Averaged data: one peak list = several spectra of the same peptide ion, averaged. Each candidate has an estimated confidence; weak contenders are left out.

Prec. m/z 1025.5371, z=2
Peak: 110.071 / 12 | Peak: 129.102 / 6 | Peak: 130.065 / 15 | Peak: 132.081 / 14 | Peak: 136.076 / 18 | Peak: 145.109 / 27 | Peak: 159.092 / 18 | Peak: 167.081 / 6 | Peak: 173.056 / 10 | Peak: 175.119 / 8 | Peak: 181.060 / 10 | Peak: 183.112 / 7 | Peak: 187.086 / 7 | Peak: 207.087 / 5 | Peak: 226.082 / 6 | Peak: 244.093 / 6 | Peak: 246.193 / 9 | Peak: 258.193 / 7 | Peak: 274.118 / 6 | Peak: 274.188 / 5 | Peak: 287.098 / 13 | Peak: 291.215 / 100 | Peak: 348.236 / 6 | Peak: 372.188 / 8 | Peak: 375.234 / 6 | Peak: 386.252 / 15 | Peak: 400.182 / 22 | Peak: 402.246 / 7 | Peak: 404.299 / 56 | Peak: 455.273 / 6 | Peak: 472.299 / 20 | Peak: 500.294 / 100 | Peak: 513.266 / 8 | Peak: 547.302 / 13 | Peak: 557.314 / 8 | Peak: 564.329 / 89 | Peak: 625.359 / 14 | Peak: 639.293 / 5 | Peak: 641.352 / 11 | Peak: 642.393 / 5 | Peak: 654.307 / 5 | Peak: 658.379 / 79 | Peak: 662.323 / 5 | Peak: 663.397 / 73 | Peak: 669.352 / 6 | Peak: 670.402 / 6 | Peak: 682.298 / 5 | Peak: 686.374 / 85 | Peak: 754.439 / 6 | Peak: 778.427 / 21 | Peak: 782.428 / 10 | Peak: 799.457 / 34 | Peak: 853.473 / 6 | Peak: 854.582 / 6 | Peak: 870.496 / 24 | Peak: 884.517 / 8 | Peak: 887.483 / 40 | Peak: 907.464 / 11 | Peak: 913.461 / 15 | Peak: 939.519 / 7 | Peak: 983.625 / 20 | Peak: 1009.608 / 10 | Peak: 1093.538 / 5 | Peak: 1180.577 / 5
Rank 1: [+144.1021]-LQNWLASWEDVC[+57.0215]IK[+144.1021]
Assignment confidence: 0.99
Mods: an iTRAQ 4-plex tag on the N-terminus, carbamidomethylation on C12 and an iTRAQ 4-plex tag on K14; Calculated monoisotopic mass: 2049.0597 Da; Order not shown by the fragments: none
What each peak is: 291.215 y1, 404.299 y2, 564.329 y3, 663.397 y4, 778.427 y5, 907.464 y6, 1093.538 y7, 1180.577 y8, 258.193 b1, 386.252 b2, 500.294 b3, 686.374 b4, 799.457 b5, 870.496 b6, 274.188 y1-NH3, 547.302 y3-NH3, 669.352 b4-NH3, 782.428 b5-NH3, 853.473 b6-NH3, 939.519 b7-H2O, 472.299 a3, 658.379 a4, 274.118 internal SW, 159.092 imm(W), 145.109 tag ion

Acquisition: In terms of species, the sample is from Plasmodium falciparum. Precursor fragmentation: HCD.